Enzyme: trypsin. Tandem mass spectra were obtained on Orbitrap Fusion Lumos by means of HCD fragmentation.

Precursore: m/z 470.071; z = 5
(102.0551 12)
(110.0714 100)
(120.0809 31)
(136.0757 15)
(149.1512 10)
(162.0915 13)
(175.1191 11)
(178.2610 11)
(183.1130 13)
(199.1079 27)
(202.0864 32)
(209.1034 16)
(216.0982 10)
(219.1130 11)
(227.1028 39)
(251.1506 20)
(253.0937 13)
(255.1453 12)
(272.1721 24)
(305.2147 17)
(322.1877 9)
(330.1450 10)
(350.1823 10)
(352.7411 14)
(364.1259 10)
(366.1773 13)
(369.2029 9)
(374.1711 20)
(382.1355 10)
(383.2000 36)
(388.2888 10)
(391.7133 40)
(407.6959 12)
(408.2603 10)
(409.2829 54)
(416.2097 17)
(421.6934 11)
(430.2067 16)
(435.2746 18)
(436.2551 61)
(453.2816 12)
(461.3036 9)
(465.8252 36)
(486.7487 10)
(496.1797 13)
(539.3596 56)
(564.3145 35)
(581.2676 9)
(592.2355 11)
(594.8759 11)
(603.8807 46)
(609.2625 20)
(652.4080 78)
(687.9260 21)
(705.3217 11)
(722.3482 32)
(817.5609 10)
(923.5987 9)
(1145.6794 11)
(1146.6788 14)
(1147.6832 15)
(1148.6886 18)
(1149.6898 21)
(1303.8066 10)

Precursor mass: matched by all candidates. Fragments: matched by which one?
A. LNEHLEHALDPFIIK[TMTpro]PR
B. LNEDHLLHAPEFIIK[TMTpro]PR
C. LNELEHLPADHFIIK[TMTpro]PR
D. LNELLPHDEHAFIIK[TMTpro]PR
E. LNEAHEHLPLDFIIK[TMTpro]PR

Answer: B (LNEDHLLHAPEFIIK[TMTpro]PR). Matched fragment ions of the b and y series: 7 for A, 15 for B, 7 for C, 7 for D and 7 for E.

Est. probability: 0.99
Fragment matches: 175.12 -> y1; 272.17 -> y2; 352.74 -> y3 2+; 817.56 -> y4; 409.28 -> y4 2+; 465.83 -> y5 2+; 539.36 -> y6 2+; 603.88 -> y7 2+; 1303.81 -> y8; 652.41 -> y8 2+; 435.27 -> y8 3+; 687.93 -> y9 2+; 609.26 -> b5; 722.35 -> b6; 486.75 -> b8 2+; 255.15 -> y2-NH3; 594.88 -> y7-H2O 2+; 592.24 -> b5-NH3; 705.32 -> b6-NH3; 581.27 -> a5; 199.11 -> internal PE-CO; 209.10 -> internal HA; 227.10 -> internal PE; 251.15 -> internal HL; 253.09 -> internal DH; 322.19 -> internal LHA; 364.13 -> internal EDH-H2O; 366.18 -> internal DHL; 374.17 -> internal PEF; 382.14 -> internal EDH; 496.18 -> internal NEDH; 102.06 -> imm. E; 110.07 -> imm. H; 120.08 -> imm. F; 305.21 -> whole tag